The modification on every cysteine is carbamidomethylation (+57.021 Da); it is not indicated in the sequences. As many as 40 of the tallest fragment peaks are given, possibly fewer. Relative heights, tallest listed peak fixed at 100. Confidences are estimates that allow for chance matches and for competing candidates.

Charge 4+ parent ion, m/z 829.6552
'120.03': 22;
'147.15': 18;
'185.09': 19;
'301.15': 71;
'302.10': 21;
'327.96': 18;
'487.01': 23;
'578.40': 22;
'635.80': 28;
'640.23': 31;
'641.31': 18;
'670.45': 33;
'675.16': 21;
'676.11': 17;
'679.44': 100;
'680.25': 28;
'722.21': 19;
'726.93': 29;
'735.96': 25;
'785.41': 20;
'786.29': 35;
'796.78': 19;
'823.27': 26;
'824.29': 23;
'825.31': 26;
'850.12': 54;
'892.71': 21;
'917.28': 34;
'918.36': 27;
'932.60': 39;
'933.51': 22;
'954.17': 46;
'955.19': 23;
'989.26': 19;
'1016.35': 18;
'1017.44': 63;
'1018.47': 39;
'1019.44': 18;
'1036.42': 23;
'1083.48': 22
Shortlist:
1) LGLQNNPSPDDMGIDLDELMKEVEHQLHK (90%)
Mods: none | Elemental formula: C141H227N39O49S2 | Calculated mass: 3314.5911 Da | Matched intensity: 31% | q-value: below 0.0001 | Protein's organism: Drosophila melanogaster | Stretches of unproven order: L1-N6, P7-D10, D15-H28
Fragment ions: 1017.44 y17(2+); 954.17 b18-H2O(2+); 932.60 y15(2+); 670.45 b13(2+); 640.23 b6; 726.93 b14(2+); 825.31 precursor-H2O(4+); 1036.42 b10; 1083.48 y18(2+); 892.71 y23(3+); 989.26 y16(2+); 147.15 y1

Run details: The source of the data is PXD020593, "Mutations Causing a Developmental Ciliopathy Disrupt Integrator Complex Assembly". Species in the dataset: Drosophila melanogaster and Homo sapiens. For digestion, trypsin was used. Mass spectrometer used: Orbitrap Fusion. Fragment masses are of low resolution, good to about 0.5 m/z.